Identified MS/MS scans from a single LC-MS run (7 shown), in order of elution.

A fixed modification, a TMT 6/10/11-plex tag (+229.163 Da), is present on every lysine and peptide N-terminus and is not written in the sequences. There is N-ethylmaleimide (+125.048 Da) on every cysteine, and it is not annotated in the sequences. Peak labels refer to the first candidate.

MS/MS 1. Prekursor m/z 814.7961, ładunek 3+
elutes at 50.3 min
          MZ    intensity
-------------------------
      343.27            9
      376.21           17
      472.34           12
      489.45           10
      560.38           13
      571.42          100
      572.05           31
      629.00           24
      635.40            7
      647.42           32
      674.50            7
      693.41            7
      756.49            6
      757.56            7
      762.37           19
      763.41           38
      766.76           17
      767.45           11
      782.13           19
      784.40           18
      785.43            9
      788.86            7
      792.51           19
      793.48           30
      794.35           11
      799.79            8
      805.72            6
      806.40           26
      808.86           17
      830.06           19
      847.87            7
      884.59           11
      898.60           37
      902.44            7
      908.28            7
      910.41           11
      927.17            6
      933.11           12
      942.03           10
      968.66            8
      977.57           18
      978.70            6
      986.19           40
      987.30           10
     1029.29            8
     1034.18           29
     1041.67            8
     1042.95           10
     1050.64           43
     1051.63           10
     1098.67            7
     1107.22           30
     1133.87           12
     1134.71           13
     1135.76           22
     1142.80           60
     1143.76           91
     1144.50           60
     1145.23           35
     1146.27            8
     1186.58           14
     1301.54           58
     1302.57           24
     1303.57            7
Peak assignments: 376.21 -> y1, 489.45 -> y2, 560.38 -> y3, 647.42 -> y4, 784.40 -> y5, 571.42 -> y6^2, 629.00 -> y7^2, 693.41 -> y8^2, 766.76 -> y9^2, 986.19 -> y12^2, 1050.64 -> y13^2, 343.27 -> b1, 635.40 -> b3, 763.41 -> b4, 910.41 -> b5, 1186.58 -> b7, 1301.54 -> b8, 830.06 -> b9^2, 898.60 -> b10^2, 942.03 -> b11^2, 977.57 -> b12^2, 1034.18 -> b13^2, 1041.67 -> y13-H2O^2, 933.11 -> b11-H2O^2, 968.66 -> b12-H2O^2, 472.34 -> b2 or y2-NH3, 808.86 -> prec-H2O^3, 785.43 -> y5 13C, 1302.57 -> b8 13C
Putative peptide: IEYQFFEDKHSAIK (99%)

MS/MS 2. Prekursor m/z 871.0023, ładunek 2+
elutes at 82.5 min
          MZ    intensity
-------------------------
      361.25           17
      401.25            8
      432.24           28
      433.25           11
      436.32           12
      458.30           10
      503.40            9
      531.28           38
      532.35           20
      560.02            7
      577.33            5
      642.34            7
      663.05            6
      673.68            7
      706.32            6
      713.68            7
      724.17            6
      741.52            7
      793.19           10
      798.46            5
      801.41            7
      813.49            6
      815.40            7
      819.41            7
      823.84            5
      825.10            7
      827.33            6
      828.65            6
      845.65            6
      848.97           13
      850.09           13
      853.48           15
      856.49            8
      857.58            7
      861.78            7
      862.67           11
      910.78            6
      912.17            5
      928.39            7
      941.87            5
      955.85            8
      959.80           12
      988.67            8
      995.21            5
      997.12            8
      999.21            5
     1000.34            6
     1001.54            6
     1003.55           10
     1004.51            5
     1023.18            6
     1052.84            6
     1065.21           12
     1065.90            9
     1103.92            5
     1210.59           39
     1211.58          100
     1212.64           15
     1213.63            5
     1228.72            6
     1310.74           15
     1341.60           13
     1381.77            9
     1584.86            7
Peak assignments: 401.25 -> y3, 1210.59 -> y11, 361.25 -> b1, 432.24 -> b2, 531.28 -> b3, 741.52 -> b5, 503.40 -> a3, 433.25 -> b2 13C
Putative peptide: MAVPISVSNPDLLR (90%)

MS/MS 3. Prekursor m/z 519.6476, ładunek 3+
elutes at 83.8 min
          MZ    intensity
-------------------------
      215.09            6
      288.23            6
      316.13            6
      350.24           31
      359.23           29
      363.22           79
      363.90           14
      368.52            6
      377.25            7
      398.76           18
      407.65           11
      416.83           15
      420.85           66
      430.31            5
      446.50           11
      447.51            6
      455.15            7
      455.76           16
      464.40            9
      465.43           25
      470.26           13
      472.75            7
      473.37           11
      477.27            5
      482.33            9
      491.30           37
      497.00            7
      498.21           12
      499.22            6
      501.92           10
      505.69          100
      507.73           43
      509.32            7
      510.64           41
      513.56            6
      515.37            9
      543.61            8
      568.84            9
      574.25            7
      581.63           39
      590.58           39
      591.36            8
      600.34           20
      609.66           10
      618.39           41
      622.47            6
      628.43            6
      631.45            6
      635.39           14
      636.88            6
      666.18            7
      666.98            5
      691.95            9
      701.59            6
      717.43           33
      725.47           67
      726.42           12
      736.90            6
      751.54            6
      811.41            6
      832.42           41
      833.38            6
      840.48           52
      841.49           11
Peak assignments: 288.23 -> y2, 515.37 -> y4, 628.43 -> y5, 725.47 -> y6, 363.22 -> y6^2, 840.48 -> y7, 420.85 -> y7^2, 470.26 -> y8^2, 430.31 -> b2, 618.39 -> b4, 717.43 -> b5, 359.23 -> b5^2, 832.42 -> b6, 416.83 -> b6^2, 465.43 -> b7^2, 635.39 -> b10^2, 691.95 -> b11^2, 498.21 -> y4-NH3, 600.34 -> b4-H2O, 726.42 -> y6 13C, 833.38 -> b6 13C, 841.49 -> y7 13C
Putative peptide: SLSTVDPINILR (99%)

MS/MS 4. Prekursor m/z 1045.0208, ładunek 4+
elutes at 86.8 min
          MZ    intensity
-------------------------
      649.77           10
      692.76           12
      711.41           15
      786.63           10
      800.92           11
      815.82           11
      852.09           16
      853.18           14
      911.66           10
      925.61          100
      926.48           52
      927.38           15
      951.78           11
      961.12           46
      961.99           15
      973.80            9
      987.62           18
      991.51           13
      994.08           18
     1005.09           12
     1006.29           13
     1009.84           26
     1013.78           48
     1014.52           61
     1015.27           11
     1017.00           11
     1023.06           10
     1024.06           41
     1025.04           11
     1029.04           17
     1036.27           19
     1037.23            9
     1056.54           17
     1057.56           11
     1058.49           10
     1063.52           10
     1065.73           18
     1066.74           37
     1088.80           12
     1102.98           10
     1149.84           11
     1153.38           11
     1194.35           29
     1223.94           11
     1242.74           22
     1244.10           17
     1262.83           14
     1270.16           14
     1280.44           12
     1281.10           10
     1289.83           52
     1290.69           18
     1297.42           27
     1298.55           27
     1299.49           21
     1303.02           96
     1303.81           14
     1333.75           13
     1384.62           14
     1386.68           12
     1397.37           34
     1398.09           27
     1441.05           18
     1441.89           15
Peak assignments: 1297.42 -> y11, 1384.62 -> y12, 1024.06 -> y19^2, 852.09 -> b12^2, 925.61 -> b13^2, 1153.38 -> b18^2, 1289.83 -> b21^2, 1397.37 -> b23^2, 1441.05 -> b24^2, 1242.74 -> b8-NH3, 1298.55 -> y11 13C
Putative peptide: LLYEIQNRDEQAFPALSSSSVSQSPSQNSNACVPR (90%)

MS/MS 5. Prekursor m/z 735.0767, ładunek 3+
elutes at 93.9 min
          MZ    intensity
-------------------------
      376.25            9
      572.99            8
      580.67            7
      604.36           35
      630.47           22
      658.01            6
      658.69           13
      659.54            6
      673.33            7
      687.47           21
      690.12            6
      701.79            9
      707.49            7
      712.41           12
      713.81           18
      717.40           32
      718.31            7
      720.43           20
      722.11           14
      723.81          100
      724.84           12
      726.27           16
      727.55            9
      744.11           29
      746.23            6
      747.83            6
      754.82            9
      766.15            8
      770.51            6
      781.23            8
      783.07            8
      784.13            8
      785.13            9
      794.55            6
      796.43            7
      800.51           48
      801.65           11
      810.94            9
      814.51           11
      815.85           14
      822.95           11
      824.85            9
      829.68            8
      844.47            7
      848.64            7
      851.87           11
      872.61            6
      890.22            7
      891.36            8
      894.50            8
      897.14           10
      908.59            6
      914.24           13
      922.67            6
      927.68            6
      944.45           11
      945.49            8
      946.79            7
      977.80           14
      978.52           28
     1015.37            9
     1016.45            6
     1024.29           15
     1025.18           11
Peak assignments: 376.25 -> y1, 604.36 -> y2, 944.45 -> y6, 800.51 -> b14^2, 630.47 -> b4 or b10^2, 687.47 -> y10^2 or b12^2, 717.40 -> y3 or b5, 744.11 -> y11^2 or b13^2
Putative peptide: LEGTSLDSQVGGLICK (90%)

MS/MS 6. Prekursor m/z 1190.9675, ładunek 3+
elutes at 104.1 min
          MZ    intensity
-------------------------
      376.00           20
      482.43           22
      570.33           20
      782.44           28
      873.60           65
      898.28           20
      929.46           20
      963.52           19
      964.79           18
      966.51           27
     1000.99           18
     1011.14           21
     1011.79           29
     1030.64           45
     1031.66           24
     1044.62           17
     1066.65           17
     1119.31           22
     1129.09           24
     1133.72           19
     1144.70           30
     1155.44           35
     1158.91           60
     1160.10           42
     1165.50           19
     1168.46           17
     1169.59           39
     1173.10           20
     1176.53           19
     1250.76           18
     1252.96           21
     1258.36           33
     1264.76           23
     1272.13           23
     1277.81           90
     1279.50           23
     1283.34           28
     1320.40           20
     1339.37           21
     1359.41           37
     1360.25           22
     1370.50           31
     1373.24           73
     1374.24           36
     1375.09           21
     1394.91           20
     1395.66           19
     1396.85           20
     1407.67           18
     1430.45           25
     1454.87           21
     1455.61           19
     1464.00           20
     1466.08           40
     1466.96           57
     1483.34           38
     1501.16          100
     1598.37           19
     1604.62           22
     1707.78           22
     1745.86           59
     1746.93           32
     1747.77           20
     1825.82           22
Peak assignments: 376.00 -> y1, 963.52 -> y4, 482.43 -> y4^2, 1407.67 -> y7, 1745.86 -> y10, 873.60 -> y10^2, 1144.70 -> y14^2, 1252.96 -> y16^2, 1501.16 -> y21^2, 570.33 -> b3, 782.44 -> b5, 1825.82 -> b14, 1483.34 -> b21^2, 1598.37 -> b23^2, 1165.50 -> b9-NH3, 966.51 -> b7 or y12^2, 1746.93 -> y10 13C
Putative peptide: LNIPDIATDTQCSVPIQCTDKTEK (90%)

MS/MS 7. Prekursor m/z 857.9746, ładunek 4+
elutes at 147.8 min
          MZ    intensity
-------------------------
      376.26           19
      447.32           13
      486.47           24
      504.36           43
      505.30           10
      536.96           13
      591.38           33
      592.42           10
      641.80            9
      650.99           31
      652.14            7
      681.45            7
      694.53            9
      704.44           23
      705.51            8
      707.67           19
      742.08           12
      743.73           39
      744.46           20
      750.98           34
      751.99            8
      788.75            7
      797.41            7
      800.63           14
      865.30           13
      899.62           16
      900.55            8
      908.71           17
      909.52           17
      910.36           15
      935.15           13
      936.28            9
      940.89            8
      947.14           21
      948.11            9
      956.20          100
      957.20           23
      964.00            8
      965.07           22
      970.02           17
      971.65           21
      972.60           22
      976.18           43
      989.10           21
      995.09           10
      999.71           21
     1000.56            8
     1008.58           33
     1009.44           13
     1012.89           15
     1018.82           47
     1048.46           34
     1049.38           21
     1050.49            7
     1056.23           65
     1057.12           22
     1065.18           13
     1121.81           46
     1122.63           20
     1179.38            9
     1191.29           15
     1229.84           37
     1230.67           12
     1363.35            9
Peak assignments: 376.26 -> y1, 447.32 -> y2, 504.36 -> y3, 591.38 -> y4, 704.44 -> y5, 971.65 -> y8, 536.96 -> y9^2, 650.99 -> y11^2, 707.67 -> y12^2, 750.98 -> y13^2, 1191.29 -> y21^2, 1048.46 -> b6, 694.53 -> b9^2, 908.71 -> b13^2, 965.07 -> b14^2, 1008.58 -> b15^2, 1065.18 -> b16^2, 1121.81 -> b17^2, 1179.38 -> b18^2, 1229.84 -> b19^2, 1363.35 -> b22^2, 742.08 -> y13-H2O^2, 899.62 -> b13-H2O^2, 956.20 -> b14-H2O^2, 999.71 -> b15-H2O^2, 1056.23 -> b16-H2O^2, 505.30 -> y3 13C, 592.42 -> y4 13C, 705.51 -> y5 13C, 1049.38 -> b6 13C
Putative peptide: FMCAQLPNQVLESISIIDTPGILSGAK (90%)

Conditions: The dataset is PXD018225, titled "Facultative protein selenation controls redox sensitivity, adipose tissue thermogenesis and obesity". The sample material stems from Mus musculus. Digestion: trypsin. Instrument: LTQ Orbitrap Velos, CID. Fragment m/z values are accurate only to about 0.5.